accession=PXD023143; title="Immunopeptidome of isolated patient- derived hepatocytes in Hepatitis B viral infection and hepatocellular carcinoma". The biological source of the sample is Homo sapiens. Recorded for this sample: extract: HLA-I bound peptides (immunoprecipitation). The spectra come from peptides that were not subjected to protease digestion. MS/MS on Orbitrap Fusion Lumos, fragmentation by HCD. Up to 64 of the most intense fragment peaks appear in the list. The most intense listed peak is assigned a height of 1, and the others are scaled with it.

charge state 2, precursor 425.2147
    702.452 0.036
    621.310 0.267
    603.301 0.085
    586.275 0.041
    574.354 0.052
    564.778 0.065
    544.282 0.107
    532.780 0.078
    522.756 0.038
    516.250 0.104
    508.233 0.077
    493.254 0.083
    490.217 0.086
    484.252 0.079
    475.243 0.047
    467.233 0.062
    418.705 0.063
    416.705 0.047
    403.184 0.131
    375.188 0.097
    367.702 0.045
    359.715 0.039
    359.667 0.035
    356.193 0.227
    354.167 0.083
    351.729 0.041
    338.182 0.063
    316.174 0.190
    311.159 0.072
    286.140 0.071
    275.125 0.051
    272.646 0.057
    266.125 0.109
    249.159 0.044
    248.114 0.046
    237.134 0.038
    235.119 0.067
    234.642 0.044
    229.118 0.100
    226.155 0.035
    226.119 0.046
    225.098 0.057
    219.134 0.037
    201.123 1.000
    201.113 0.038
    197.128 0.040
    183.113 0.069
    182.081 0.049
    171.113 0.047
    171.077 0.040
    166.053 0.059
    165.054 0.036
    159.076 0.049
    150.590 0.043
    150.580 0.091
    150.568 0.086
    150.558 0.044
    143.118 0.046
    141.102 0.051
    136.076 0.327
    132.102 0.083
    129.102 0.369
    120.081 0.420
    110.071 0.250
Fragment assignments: 132.102 y1, 219.134 y2, 356.193 y3, 493.254 y4, 621.310 y6, 311.159 y6++, 367.702 y7++, 229.118 b2, 286.140 b3, 359.667 b7++, 338.182 y3-H2O, 475.243 y4-H2O, 603.301 y6-H2O, 201.123 a2, 416.705 prec-NH3++, 266.125 internal GAH, 403.184 internal GAHH, 110.071 imm(H)
Match: DLGAHHSL
Estimated probability: 99%
Chemical formula: C36H56N12O12
Precursor error: +0.9 ppm
Matched intensity: 42%
Bond coverage: 7 of 7
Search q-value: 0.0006
Source protein: Protein NLRC5 (NLRC5, Q86WI3)
Residues: 1446-1453
Taxon: Homo sapiens
Precursor neutral mass: 848.415 Da